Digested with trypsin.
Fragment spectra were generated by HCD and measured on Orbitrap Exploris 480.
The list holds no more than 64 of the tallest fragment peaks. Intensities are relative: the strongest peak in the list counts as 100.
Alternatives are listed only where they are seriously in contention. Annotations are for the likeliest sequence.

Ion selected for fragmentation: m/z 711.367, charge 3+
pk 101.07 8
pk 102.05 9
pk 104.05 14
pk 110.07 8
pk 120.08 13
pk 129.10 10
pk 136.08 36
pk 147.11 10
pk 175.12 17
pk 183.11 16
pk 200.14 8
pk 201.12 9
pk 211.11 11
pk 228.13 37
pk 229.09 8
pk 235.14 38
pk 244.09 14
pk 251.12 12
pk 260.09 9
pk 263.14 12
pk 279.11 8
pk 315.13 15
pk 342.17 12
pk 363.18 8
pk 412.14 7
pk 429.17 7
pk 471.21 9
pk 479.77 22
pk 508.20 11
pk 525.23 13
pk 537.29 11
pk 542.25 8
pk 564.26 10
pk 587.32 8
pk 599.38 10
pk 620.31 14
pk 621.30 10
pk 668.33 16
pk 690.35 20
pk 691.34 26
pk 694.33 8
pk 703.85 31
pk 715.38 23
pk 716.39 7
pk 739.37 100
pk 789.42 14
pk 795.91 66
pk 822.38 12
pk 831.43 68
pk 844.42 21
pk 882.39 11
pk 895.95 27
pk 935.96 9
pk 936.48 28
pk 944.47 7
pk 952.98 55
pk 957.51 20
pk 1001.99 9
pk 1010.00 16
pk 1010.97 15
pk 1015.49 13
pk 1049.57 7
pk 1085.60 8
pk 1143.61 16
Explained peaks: E immonium = 102.05, F immonium = 120.08, y1+ = 175.12, a2+ = 200.14, b2-NH3+ = 211.11, b2+ = 228.13, int(NN) = 229.09, int(NE) = 244.09, int(NEA) = 315.13, b3+ = 342.17, int(NNEA) = 429.17, b4+ = 471.21, y8++ = 479.77, b5-NH3+ = 525.23, y9++ = 537.29, b5+ = 542.25, y11++ = 668.33, y12++ = 703.85, y13++ = 739.37, y14++ = 795.91, y15++ = 831.43, y16++ = 895.95, y17++ = 952.98, y18++ = 1010.00
Match: LNNEAIAAFDDNRLEGTLR, probability 90%
Mods: none | Molecular formula: C90H146N28O32 | Bond coverage: 11 of 18 | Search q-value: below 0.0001 | Observed mass: 2131.079 Da